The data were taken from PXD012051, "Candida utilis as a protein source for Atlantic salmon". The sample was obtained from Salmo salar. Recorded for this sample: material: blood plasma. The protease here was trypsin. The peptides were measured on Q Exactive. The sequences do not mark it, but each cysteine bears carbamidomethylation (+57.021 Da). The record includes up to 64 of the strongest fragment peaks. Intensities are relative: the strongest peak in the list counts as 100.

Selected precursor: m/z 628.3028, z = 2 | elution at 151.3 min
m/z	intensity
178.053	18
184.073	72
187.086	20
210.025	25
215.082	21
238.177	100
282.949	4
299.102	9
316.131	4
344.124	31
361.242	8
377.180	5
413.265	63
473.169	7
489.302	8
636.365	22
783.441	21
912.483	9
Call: (fo)-WEEFFQTLK
Assignment confidence: 90%
Elemental formula: C61H82N12O17
Monoisotopic mass: 1254.5921 Da
Error: -0.8 ppm
Explained intensity: 35%
Bond coverage: 6 of 8
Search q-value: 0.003
Neutral mass: 1254.591 Da
Order taken from the database: T7-K9
Peak identities:
m/z 344.12: b2+
m/z 636.37: y5+
m/z 783.44: y6+
m/z 215.08: b1+
m/z 187.09: a1+
m/z 912.48: y7+
m/z 361.24: y3+
m/z 489.30: y4+
m/z 473.17: b3+
m/z 377.18: int(FQT)
m/z 316.13: a2+